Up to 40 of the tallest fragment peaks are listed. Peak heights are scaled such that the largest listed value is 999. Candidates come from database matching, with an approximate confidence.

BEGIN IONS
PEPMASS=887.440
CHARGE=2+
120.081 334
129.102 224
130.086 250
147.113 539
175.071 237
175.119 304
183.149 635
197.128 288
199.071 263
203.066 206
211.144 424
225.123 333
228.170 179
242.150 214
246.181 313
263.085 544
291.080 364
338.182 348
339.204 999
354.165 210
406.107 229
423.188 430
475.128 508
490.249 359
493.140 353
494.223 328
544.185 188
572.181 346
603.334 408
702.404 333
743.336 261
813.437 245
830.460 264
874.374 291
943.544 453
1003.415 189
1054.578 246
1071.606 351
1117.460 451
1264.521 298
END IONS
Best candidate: C(pyrocam)FDSPLQLQVLDEVK
Reliability: fair
Neutral mass: 1772.865 Da
What each peak is: 120.081: F immonium; 129.102: y1-H2O; 130.086: y1-NH3; 147.113: y1; 175.071: int. DS-CO; 183.149: int. PL-CO; 203.066: int. DS; 211.144: int. PL; 228.170: y2-H2O; 242.150: int. LQ; 246.181: y2; 263.085: a2; 291.080: b2; 339.204: int. PLQ; 406.107: b3; 475.128: b4-H2O; 490.249: y4; 493.140: b4; 572.181: b5-H2O; 603.334: y5; 702.404: y6; 813.437: y7-NH3; 830.460: y7; 943.544: y8; 1054.578: y9-NH3; 1071.606: y9

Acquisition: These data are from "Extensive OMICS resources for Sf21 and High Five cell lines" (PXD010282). Species in the dataset: Spodoptera frugiperda and Trichoplusia ni. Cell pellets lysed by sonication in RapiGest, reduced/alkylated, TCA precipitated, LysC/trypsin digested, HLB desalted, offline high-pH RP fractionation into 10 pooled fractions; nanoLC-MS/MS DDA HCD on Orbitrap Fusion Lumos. Sample conditions: strain: Sf21; material: cells; extract: tryptic peptides, high pH reversed-phase prefractionated; method: MaxQuant Andromeda peak list, HCD FTMS. Protein cleavage by trypsin. The peak lists were processed by MaxQuant, which moves fragments of known charge to their 1+ m/z.